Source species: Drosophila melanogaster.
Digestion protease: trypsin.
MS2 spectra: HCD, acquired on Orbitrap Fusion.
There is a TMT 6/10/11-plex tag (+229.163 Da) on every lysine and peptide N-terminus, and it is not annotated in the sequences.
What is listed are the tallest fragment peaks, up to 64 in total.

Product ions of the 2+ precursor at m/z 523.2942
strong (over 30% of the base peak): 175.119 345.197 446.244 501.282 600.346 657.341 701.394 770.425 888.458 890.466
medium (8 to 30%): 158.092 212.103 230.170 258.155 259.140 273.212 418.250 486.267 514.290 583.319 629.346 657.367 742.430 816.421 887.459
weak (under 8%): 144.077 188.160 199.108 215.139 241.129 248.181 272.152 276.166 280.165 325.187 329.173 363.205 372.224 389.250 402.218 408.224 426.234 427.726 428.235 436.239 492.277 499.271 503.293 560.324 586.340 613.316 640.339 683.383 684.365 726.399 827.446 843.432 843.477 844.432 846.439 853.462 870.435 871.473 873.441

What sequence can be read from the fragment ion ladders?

The precursor's neutral mass is 1044.574 Da, given m/z 523.2942 and charge 2+.

Take water plus a proton (19.018) as the start and read the y series from the C-terminus:
y1 175.119: +156.101 = R
y2 276.166: +101.047 = T
y3 389.250: +113.084 = L/I
y4 503.293: +114.043 = N
y5 600.346: +97.053 = P
y6 701.394: +101.048 = T
From the last y ion up to MH+: 344.19 = D with the terminal +229.16

The b series is read from the N-terminus and starts from a proton (1.007):
b1 345.197: +344.190 = D with the terminal +229.16
b2 446.244: +101.047 = T
b4 657.341: +211.097 = perhaps N + P (order unknown)
b5 770.425: +113.084 = L/I
b6 871.473: +101.048 = T
The last b ion falls 156.10 short of MH+ minus water, which corresponds to R

DTPNLTR matches; calculated mass 1044.577 Da. The mass differences alone cannot distinguish L from I.

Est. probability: 99%
Assignments: y(1) = 175.12 | y(2) = 276.17 | y(3) = 389.25 | y(4) = 503.29 | y(5) = 600.35 | y(6) = 701.39 | b(1) = 345.20 | b(2) = 446.24 | b(4) = 657.34 | b(5) = 770.43 | b(6) = 871.47 | y(1)-NH3 = 158.09 | y(2)-H2O = 258.16 | y(2)-NH3 = 259.14 | y(3)-NH3 = 372.22 | y(4)-NH3 = 486.27 | y(5)-NH3 = 583.32 | y(6)-H2O = 683.38 | y(6)-NH3 = 684.37 | b(2)-H2O = 428.24 | b(6)-H2O = 853.46 | a(2) = 418.25 | a(4) = 629.35 | a(5) = 742.43 | a(6) = 843.48 | prec-H2O++ = 514.29 | int(TP) = 199.11 | int(PN) = 212.10 | int(LT) = 215.14 | int(PNL) = 325.19 | int(TPNL) = 426.23 | cleaved tag = 230.17